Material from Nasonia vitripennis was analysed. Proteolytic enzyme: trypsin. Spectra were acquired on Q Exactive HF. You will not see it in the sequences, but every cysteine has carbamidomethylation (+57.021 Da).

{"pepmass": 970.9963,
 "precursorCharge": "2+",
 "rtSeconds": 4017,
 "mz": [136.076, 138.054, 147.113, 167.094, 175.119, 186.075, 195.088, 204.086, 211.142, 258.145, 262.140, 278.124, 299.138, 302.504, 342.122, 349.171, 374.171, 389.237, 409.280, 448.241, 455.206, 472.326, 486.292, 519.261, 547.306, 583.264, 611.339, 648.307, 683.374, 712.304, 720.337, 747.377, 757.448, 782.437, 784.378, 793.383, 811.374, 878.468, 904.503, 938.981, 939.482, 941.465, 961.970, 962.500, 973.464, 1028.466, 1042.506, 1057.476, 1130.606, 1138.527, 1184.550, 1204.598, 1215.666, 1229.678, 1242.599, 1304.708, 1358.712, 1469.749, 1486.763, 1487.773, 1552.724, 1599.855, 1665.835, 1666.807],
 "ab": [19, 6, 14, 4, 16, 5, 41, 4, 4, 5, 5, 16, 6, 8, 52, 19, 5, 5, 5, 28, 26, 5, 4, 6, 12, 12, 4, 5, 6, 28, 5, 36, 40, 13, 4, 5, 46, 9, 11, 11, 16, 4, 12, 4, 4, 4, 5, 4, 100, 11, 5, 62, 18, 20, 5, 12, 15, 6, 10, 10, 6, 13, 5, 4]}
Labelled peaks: y1 at 147.113; y2 at 262.140; y3 at 349.171; y4 at 448.241; y5 at 547.306; y7 at 757.448; y8 at 904.503; y10 at 1130.606; y11 at 1229.678; y12 at 1358.712; y13 at 1486.763; y14 at 1599.855; b2 at 195.088; b3 at 342.122; b4 at 455.206; b5 at 583.264; b6 at 712.304; b7 at 811.374; b10 at 1184.550; b13(2+) at 747.377; y13-NH3 at 1469.749; b3-CH4SO at 278.124; b6-CH4SO at 648.307; a2 at 167.094; parent-H2O(2+) at 961.970; internal PL at 211.142; internal PEF at 374.171; internal PLVV at 409.280; internal PLVVSD at 611.339; internal PEFPLV at 683.374; y13+i at 1487.773
Best candidate: GHM[+15.9949]IQEVPEFPLVVSDK
Confidence: 99%
Modifications: oxidation on M3 | Calculated monoisotopic mass: 1939.9713 Da | Precursor error: +3.4 ppm | Share of listed intensity explained: 67% | Taxon: Nasonia vitripennis | Precursor neutral mass: 1939.978 Da | Stretches of unproven order: G1-H2, P8-E9, P11-L12